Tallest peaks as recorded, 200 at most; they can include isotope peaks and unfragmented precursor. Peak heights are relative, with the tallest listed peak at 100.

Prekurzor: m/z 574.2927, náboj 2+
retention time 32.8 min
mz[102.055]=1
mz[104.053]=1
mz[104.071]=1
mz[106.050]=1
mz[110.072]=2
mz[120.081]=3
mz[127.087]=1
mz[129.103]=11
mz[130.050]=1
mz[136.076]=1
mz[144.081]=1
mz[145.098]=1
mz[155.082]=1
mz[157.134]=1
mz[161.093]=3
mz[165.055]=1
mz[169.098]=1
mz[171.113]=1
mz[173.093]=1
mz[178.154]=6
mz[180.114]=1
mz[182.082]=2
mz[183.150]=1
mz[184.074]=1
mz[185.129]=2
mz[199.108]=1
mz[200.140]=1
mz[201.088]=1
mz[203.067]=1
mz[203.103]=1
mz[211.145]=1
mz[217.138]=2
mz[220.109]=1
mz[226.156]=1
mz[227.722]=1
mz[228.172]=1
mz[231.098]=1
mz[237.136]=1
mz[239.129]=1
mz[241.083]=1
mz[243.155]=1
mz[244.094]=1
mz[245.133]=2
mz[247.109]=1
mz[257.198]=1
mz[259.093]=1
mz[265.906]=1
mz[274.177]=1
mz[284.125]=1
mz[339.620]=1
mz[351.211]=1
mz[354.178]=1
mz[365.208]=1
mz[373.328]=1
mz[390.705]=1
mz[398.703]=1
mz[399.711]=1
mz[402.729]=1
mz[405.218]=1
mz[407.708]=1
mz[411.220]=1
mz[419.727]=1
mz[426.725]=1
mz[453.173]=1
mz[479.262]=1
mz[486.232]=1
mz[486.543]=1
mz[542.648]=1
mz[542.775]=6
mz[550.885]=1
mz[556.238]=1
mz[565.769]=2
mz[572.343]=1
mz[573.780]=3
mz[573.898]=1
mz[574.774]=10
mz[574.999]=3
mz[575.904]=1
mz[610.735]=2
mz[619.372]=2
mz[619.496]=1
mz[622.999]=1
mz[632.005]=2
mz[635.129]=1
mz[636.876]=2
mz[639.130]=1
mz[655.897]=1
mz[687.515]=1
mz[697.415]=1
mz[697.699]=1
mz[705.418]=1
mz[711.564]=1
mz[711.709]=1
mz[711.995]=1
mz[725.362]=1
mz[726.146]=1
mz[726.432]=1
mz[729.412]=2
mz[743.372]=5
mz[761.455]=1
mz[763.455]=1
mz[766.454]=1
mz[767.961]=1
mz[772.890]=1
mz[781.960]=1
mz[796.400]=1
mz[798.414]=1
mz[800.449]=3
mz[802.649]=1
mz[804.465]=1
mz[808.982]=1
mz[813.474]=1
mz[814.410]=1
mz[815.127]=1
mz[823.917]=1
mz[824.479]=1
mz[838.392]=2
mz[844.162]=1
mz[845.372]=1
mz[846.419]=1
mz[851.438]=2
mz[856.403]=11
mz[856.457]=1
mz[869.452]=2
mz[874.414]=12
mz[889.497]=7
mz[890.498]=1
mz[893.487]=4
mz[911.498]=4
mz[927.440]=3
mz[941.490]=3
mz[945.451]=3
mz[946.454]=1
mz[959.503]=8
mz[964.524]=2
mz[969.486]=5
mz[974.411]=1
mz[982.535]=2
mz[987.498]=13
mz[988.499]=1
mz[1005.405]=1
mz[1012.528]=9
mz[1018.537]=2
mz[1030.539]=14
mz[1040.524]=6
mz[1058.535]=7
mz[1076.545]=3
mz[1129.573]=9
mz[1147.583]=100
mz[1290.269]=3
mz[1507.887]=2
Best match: EEAREKMLAA
Chance of being right: 0.99
Elemental formula: C47H82N14O17S
Precursor mass error: +0.5 ppm
Bond coverage: 7 of 9
Organism: Homo sapiens
Observed mass: 1146.571 Da
Peaks accounted for: 161.09 = y2 | 274.18 = y3 | 405.22 = y4 | 889.50 = y8 | 1018.54 = y9 | 259.09 = b2 | 486.23 = b4 | 743.37 = b6 | 874.41 = b7 | 987.50 = b8 | 1058.54 = b9 | 800.45 = y7-H2O | 241.08 = b2-H2O | 725.36 = b6-H2O | 856.40 = b7-H2O | 969.49 = b8-H2O | 1040.52 = b9-H2O | 102.06 = a1 | 231.10 = a2 | 846.42 = a7 | 959.50 = a8 | 1030.54 = a9 | 1147.58 = prec | 104.05 = immonium M | 890.50 = y8+i | 988.50 = b8+i

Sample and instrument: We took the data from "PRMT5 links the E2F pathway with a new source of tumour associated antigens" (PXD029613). The analysed material came from Homo sapiens. The sample: strain: HCT116; material: colon cancer cells. Digestion protocol: none (no protease). Tandem mass spectra were obtained on Orbitrap Fusion Lumos.